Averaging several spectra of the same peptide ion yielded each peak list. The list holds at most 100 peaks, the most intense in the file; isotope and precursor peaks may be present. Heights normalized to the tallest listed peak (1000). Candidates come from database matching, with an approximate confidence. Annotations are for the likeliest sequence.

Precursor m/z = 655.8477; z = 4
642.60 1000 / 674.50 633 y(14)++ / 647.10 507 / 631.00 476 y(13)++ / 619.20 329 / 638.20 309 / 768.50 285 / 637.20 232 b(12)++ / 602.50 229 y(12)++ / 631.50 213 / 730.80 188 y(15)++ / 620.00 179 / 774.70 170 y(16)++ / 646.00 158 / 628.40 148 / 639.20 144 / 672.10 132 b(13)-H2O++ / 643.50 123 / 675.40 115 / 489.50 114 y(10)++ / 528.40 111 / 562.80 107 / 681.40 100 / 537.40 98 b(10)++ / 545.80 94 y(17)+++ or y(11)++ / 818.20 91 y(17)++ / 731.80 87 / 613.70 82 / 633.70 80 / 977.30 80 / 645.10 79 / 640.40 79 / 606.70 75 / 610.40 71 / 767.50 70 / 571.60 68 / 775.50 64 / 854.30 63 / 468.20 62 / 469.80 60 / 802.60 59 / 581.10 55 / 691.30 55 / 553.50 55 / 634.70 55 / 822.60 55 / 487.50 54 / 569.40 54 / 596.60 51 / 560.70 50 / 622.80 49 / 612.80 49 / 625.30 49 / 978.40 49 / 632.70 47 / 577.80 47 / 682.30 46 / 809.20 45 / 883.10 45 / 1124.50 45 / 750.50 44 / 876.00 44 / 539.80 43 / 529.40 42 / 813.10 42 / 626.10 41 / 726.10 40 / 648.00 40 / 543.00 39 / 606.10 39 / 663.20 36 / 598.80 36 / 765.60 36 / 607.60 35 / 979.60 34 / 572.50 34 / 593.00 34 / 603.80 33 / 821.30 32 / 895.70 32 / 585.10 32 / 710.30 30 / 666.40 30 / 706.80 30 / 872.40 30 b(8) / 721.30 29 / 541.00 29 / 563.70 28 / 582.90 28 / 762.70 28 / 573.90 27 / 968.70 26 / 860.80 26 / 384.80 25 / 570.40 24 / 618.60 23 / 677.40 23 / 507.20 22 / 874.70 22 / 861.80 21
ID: ESIRPTTSNSSLSGIIPGATHNVGPK - 0.99
Modified residues: none
Elemental formula: C111H186N34O39
Calculated mass: 2619.3616 Da
Cleavages seen: 8 of 25

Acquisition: The sample was taken from Schizosaccharomyces pombe. Fragmentation = CID. MS2 resolution: low (0.5 m/z tolerance).